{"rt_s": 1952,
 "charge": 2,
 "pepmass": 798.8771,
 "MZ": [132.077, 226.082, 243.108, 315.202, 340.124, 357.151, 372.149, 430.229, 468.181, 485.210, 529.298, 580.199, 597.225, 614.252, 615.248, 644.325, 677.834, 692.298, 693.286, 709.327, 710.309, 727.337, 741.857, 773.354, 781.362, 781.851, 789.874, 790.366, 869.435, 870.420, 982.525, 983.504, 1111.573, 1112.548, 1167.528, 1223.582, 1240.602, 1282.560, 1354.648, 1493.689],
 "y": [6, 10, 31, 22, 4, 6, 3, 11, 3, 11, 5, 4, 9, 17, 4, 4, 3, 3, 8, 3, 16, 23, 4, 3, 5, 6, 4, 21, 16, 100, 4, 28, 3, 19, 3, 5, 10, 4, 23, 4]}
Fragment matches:
315.202: y_3 +PAK
430.229: y_4 +N[Deamidated]
529.298: y_5 +V
644.325: y_6 +D
870.420: y_8 +PE
983.504: y_9 +L
1112.548: y_10 +E
1240.602: y_11 +Q
1354.648: y_12 +N
677.834: y_12^2
741.857: y_13^2 +Q
243.108: b_2 +NQ
357.151: b_3 +N
485.210: b_4 +Q
614.252: b_5 +E
727.337: b_6 +L
1167.528: b_10
1282.560: b_11 +N[Deamidated]
1223.582: y_11-17
226.082: b_2-17
340.124: b_3-17
468.181: b_4-17
597.225: b_5-17
709.327: b_6-18
710.309: b_6-17
789.874: p-18^2
790.366: p-17^2
372.149: internal NQE
Candidate sequences:
1) NQNQELPEDVN[Deamidated]PAK [almost certain]
Mass error: -1.9 ppm | Intensity explained: 86% | Cleavages seen: 10 of 13 | From protein: Advillin (AVIL, O75366) | Species: Homo sapiens | Order not fixed by the main ion series: P7-E8, P12-K14

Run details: Organism of origin: Homo sapiens. Cleavage enzyme: trypsin. Fragmented by HCD.